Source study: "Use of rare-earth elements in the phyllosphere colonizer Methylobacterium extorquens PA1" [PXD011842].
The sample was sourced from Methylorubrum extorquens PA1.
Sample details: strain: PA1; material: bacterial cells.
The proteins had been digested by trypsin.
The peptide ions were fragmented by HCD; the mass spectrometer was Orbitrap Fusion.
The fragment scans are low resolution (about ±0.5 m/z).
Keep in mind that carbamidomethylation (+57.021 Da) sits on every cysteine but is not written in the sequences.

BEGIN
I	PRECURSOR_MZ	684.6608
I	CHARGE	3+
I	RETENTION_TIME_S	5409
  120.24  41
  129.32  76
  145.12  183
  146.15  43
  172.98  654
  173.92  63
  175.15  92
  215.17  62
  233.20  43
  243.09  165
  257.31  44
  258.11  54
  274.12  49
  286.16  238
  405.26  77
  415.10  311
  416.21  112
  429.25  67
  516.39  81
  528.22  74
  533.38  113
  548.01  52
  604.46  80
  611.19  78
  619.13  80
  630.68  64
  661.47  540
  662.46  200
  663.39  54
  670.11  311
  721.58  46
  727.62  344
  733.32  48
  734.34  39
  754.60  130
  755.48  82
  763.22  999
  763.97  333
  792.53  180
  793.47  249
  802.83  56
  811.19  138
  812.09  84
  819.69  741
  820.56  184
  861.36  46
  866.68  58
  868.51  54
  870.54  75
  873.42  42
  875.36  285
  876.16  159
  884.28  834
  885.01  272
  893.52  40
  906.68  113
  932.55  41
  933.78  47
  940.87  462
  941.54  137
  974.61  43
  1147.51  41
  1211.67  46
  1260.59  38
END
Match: [+43.0058]-EIELADRFENMGAQMVR (90%)
Modified residues: carbamylation on the N-terminus
Formula: C85H138N26O29S2
Mass error: +2.0 ppm
Bond coverage: 15 of 16
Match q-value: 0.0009
Residues whose order the peaks leave open: F8-E9
Assignments: 175.15 y1+, 274.12 y2+, 405.26 y3+, 533.38 y4+, 604.46 y5+, 661.47 y6+, 792.53 y7+, 906.68 y8+, 670.11 y11++, 727.62 y12++, 763.22 y13++, 819.69 y14++, 884.28 y15++, 940.87 y16++, 172.98 b1+, 286.16 b2+, 415.10 b3+, 528.22 b4+, 870.54 b7+, 1260.59 b10+, 257.31 y2-NH3+, 516.39 y4-NH3+, 145.12 a1+, 875.36 y15-H2O++ or y15-NH3++, 120.24 imm(F), 416.21 b3+ 13C, 662.46 y6+ 13C